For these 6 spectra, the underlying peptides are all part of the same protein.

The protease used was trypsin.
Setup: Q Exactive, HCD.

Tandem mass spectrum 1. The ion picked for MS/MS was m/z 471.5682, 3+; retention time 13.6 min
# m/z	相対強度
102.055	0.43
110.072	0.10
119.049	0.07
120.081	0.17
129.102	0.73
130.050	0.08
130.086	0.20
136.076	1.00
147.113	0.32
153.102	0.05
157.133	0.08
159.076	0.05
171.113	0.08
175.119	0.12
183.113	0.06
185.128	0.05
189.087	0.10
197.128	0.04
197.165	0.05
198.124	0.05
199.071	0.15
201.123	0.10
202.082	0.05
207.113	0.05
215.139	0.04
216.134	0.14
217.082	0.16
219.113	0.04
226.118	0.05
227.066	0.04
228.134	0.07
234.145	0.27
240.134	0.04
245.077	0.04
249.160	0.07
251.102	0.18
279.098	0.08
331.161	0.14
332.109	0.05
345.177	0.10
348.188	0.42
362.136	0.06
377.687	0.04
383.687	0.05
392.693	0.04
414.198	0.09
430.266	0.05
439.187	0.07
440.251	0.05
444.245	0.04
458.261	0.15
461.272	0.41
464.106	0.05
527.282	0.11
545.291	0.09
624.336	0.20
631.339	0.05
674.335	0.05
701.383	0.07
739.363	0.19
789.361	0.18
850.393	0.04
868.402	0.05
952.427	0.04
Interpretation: KSELSEDYLNSK (0.99)
Marked peaks: y1 +K 147.113 | y2 +S 234.145 | y3 +N 348.188 | y4 +L 461.272 | y5 +Y 624.336 | y6 +D 739.363 | y7 +E 868.402 | b2 +KS 216.134 | b3 +E 345.177 | b4 +L 458.261 | b5 +S 545.291 | b6 +E 674.335 | b7 +D 789.361 | b8 +Y 952.427 | y1-H2O 129.102 | y1-NH3 130.086 | y3-NH3 331.161 | y4-NH3 444.245 | y7-H2O 850.393 | b2-H2O 198.124 | b4-H2O 440.251 | b5-H2O 527.282 | a4 430.266 | int. LS-H2O 183.113 | int. SE-CO 189.087 | int. SE-H2O 199.071 | int. LS 201.123 | int. NS 202.082 | int. SE 217.082 | int. ED-H2O 227.066 | int. LN 228.134 | int. ED 245.077 | int. DY-CO 251.102 | int. DY 279.098 | int. SED 332.109 | E immonium 102.055 | Y immonium 136.076

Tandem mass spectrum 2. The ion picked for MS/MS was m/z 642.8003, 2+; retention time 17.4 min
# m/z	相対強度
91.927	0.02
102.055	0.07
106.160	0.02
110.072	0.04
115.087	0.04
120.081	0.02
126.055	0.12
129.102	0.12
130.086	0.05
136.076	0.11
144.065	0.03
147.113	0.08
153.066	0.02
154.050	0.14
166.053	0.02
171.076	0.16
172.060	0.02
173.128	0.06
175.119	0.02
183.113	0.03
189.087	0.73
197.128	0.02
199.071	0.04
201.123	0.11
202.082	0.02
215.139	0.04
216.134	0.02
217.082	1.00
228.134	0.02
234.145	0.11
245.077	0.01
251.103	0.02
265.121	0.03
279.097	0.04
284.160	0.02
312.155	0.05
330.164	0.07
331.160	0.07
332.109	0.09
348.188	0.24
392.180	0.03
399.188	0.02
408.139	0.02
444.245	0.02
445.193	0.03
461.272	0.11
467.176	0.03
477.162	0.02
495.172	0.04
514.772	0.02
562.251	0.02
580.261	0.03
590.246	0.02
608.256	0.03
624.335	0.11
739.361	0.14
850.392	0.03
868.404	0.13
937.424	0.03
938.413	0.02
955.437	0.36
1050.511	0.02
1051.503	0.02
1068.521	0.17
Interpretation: SELSEDYLNSK (0.99)
Marked peaks: y1 +K 147.113 | y2 +S 234.145 | y3 +N 348.188 | y4 +L 461.272 | y5 +Y 624.335 | y6 +D 739.361 | y7 +E 868.404 | y8 +S 955.437 | y9 +L 1068.521 | b2 +SE 217.082 | b3 +L 330.164 | y1-H2O 129.102 | y1-NH3 130.086 | y2-H2O 216.134 | y3-NH3 331.160 | y4-NH3 444.245 | y7-H2O 850.392 | y8-NH3 938.413 | y9-H2O 1050.511 | y9-NH3 1051.503 | b2-H2O 199.071 | b3-H2O 312.155 | b4-H2O 399.188 | a2 189.087 | int. LS-CO 173.128 | int. LS-H2O 183.113 | int. LS 201.123 | int. NS 202.082 | int. LN 228.134 | int. ED 245.077 | int. DY-CO 251.103 | int. DY 279.097 | int. SED 332.109 | int. DYL 392.180 | int. EDY 408.139 | int. LSED 445.193 | int. SEDY 495.172 | E immonium 102.055 | Y immonium 136.076

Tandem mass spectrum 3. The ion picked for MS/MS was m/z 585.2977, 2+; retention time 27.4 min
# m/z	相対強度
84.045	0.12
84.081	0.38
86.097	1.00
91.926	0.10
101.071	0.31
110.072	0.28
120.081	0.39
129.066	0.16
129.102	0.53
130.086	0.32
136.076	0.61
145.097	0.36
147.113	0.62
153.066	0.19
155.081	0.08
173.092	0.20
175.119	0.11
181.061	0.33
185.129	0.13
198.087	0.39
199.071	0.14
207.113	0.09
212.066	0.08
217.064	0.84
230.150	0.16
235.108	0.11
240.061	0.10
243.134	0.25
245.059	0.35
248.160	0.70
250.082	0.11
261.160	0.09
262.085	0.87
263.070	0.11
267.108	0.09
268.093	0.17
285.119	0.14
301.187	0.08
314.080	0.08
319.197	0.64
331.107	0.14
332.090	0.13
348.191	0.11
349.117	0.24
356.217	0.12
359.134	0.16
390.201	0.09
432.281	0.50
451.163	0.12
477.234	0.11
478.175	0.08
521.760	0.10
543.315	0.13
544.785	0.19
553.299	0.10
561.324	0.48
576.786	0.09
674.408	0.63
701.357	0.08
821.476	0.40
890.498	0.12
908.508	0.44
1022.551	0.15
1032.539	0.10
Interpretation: M[Oxidation]NSFLELATK (0.99)
Marked peaks: y1 +K 147.113 | y2 +T 248.160 | y3 +A 319.197 | y4 +L 432.281 | y5 +E 561.324 | y6 +L 674.408 | y7 +F 821.476 | y8 +S 908.508 | y9 +N 1022.551 | b2 +M[Oxidation]N 262.085 | b3 +S 349.117 | y1-H2O 129.102 | y1-NH3 130.086 | y2-H2O 230.150 | y3-H2O 301.187 | y5-H2O 543.315 | y8-H2O 890.498 | b2-CH4SO 198.087 | b2-NH3 245.059 | b3-CH4SO 285.119 | b3-H2O 331.107 | b3-NH3 332.090 | b4-H2O 478.175 | precursor-CH4SO(2+) 553.299 | precursor-NH3(2+) 576.786 | int. AT-CO 145.097 | int. AT-H2O 155.081 | int. AT 173.092 | int. LA 185.129 | int. SF-CO 207.113 | int. SF 235.108 | int. LE 243.134 | int. FL 261.160 | int. SFL 348.191 | int. LEL 356.217 | int. FLE 390.201 | int. SFLE 477.234 | E-H2O immonium 84.045 | K-NH3 immonium 84.081 | L/I immonium 86.097 | F immonium 120.081

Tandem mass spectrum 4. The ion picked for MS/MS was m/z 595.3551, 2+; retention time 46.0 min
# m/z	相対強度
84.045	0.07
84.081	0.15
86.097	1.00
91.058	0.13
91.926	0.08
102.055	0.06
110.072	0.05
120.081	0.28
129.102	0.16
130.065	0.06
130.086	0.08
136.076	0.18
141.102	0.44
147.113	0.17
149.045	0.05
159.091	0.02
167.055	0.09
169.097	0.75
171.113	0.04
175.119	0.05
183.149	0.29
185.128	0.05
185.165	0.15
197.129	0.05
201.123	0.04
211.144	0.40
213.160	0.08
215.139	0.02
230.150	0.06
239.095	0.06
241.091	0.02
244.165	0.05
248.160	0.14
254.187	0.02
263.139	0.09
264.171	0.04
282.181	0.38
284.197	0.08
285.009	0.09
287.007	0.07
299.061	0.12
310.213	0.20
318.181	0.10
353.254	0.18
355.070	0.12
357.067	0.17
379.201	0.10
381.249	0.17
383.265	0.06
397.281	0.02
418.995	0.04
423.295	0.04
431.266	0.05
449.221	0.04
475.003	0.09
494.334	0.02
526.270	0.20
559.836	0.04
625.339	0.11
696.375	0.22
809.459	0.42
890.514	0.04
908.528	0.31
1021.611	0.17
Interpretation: APLVIAVFMTK (0.99)
Marked peaks: y1 +K 147.113 | y2 +T 248.160 | y3 +M 379.201 | y4 +F 526.270 | y5 +V 625.339 | y6 +A 696.375 | y7 +I 809.459 | y8 +V 908.528 | y9 +L 1021.611 | y10(2+) +P 559.836 | b2 +AP 169.097 | b3 +L 282.181 | b4 +V 381.249 | b5 +I 494.334 | y1-H2O 129.102 | y1-NH3 130.086 | y2-H2O 230.150 | y8-H2O 890.514 | b3-H2O 264.171 | a2 141.102 | a3 254.187 | a4 353.254 | int. AV 171.113 | int. PL-CO 183.149 | int. IA 185.128 | int. LV-CO 185.165 | int. PL 211.144 | int. LV 213.160 | int. VIA 284.197 | int. PLV 310.213 | int. AVF 318.181 | int. VIAV 383.265 | int. LVIA 397.281 | int. PLVI 423.295 | int. IAVF 431.266 | int. AVFM 449.221 | K-NH3 immonium 84.081 | L/I immonium 86.097 | F immonium 120.081

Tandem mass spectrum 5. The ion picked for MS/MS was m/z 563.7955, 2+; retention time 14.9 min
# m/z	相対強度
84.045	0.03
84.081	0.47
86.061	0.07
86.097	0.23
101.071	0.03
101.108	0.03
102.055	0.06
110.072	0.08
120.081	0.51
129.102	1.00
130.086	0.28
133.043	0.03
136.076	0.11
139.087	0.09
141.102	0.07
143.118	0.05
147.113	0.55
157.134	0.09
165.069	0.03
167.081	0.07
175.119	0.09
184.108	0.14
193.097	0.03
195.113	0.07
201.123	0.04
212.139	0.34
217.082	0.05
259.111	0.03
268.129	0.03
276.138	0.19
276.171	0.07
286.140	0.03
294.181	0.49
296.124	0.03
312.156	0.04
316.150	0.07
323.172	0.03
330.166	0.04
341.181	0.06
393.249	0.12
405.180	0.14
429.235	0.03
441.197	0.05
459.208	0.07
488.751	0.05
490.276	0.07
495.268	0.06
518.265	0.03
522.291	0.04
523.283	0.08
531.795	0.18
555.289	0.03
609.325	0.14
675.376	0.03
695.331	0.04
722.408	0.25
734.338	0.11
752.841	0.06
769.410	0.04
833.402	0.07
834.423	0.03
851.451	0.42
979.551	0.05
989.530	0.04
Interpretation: M[Oxidation]KELSEVFK (0.99)
Marked peaks: y1 +K 147.113 | y2 +F 294.181 | y3 +V 393.249 | y4 +E 522.291 | y5 +S 609.325 | y6 +L 722.408 | y7 +E 851.451 | y8 +K 979.551 | y8(2+) 490.276 | b2 +M[Oxidation]K 276.138 | b3 +E 405.180 | b4 +L 518.265 | b6 +SE 734.338 | b7 +V 833.402 | y1-H2O 129.102 | y1-NH3 130.086 | y2-H2O 276.171 | y7-NH3 834.423 | b2-CH4SO 212.139 | b2-NH3 259.111 | b3-CH4SO 341.181 | b7-CH4SO 769.410 | precursor-CH4SO(2+) 531.795 | int. LS 201.123 | int. SE 217.082 | int. ELS-H2O 312.156 | int. SEV 316.150 | int. ELS 330.166 | int. LSEV 429.235 | int. ELSE 459.208 | E-H2O immonium 84.045 | K-NH3 immonium 84.081 | L/I immonium 86.097 | K immonium 101.108 | E immonium 102.055 | F immonium 120.081

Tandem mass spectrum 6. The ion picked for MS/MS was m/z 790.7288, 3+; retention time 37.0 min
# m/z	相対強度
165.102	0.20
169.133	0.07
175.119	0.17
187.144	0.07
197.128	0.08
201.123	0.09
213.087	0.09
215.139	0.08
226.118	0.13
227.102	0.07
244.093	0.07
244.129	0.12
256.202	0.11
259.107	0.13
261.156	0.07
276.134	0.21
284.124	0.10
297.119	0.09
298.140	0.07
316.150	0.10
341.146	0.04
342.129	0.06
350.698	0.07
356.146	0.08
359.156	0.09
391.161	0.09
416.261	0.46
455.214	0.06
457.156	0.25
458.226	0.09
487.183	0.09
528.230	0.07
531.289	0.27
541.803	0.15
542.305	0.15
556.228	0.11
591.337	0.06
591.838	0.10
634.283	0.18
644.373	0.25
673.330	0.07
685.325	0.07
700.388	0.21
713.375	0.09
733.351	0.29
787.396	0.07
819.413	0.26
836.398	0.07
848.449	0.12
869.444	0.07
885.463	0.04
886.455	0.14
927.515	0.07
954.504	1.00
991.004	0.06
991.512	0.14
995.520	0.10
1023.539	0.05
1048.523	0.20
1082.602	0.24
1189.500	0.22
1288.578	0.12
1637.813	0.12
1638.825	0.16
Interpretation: FQDKDVPDEDVKYFIDAAVR (0.99)
Marked peaks: y1 +R 175.119 | y4 +AAV 416.261 | y5 +D 531.289 | y6 +I 644.373 | y8 +YF 954.504 | y9 +K 1082.602 | y9(2+) 541.803 | y10(2+) +V 591.337 | y12(2+) +ED 713.375 | y14 +PD 1637.813 | y14(2+) 819.413 | b2 +FQ 276.134 | b3 +D 391.161 | b5 +KD 634.283 | b6 +V 733.351 | b10 1189.500 | b11 +V 1288.578 | b2-NH3 259.107 | int. VP-CO 169.133 | int. VP 197.128 | int. PD 213.087 | int. QD 244.093 | int. DK 244.129 | int. PDE 342.129 | int. DKD 359.156 | int. PDED 457.156 | int. DKDV 458.226 | int. PDEDV 556.228 | y9(2+) isotope 542.305 | y14 isotope 1638.825

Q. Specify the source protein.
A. Nitroreductase (Cthe_3037, A3DJV4, Acetivibrio thermocellus).

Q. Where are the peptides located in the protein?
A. MNSFLELATK (1-10), FQDKDVPDEDVKYFIDAAVR (17-36), KSELSEDYLNSK (76-87), SELSEDYLNSK (77-87), APLVIAVFMTK (97-107), MKELSEVFK (202-210).

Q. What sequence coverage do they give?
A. 62 of 212 residues (29%).